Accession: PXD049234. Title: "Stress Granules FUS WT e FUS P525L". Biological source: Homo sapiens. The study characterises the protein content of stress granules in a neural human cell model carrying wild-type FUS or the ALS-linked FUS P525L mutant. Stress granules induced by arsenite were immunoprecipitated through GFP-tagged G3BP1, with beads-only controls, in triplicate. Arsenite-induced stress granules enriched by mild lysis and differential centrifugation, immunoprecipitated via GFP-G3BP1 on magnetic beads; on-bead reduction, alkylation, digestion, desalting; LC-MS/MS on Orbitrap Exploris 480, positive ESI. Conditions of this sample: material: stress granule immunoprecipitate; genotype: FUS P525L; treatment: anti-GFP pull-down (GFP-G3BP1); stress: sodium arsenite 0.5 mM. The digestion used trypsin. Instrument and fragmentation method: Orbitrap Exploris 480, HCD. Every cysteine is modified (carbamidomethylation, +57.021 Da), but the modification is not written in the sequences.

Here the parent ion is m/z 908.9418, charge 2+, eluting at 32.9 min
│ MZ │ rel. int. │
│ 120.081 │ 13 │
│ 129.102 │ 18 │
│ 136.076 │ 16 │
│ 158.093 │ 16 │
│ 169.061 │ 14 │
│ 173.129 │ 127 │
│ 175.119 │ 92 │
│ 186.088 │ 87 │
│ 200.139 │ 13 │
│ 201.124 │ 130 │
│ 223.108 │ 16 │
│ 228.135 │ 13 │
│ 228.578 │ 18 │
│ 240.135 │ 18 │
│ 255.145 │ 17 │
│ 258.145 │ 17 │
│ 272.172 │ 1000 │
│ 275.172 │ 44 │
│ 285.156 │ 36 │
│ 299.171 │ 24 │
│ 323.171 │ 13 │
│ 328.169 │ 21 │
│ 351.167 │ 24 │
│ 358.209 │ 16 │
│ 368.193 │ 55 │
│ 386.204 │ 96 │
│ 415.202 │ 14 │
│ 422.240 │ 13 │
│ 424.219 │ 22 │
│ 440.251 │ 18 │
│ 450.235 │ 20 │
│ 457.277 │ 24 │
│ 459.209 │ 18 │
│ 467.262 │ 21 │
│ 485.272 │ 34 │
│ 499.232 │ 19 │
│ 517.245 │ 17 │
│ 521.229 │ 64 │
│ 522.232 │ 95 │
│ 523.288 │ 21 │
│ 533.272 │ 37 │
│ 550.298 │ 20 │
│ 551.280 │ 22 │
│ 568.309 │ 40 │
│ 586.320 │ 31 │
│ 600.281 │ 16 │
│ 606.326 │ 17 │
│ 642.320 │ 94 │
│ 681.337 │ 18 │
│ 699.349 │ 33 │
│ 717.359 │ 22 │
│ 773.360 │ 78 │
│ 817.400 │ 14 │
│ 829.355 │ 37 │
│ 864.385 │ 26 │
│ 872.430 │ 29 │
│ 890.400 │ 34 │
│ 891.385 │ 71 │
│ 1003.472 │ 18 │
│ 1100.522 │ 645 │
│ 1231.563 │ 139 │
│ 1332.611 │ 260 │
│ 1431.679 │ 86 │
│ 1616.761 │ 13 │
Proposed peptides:
1. SIGQVTMPMVMPSADPR, 99%
Elemental formula: C76H129N21O24S3
Share of listed intensity explained: 81%
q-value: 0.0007
Protein's organism: Homo sapiens
Precursor neutral mass: 1815.869 Da
Peak labels:
m/z 175.119: y1
m/z 272.172: y2
m/z 642.320: y6
m/z 773.360: y7
m/z 872.430: y8
m/z 1003.472: y9
m/z 1100.522: y10
m/z 1231.563: y11
m/z 1332.611: y12
m/z 1431.679: y13
m/z 1616.761: y15
m/z 201.124: b2
m/z 258.145: b3
m/z 386.204: b4
m/z 485.272: b5
m/z 586.320: b6
m/z 717.359: b7
m/z 158.093: y1-NH3
m/z 255.145: y2-NH3
m/z 240.135: b3-H2O
m/z 368.193: b4-H2O
m/z 467.262: b5-H2O
m/z 568.309: b6-H2O
m/z 699.349: b7-H2O
m/z 173.129: a2
m/z 358.209: a4
m/z 457.277: a5
m/z 186.088: internal GQ
m/z 200.139: internal QV-CO
m/z 228.135: internal QV
m/z 285.156: internal GQV
m/z 299.171: internal IGQ
m/z 328.169: internal PMV
m/z 415.202: internal VMPS
m/z 459.209: internal MPMV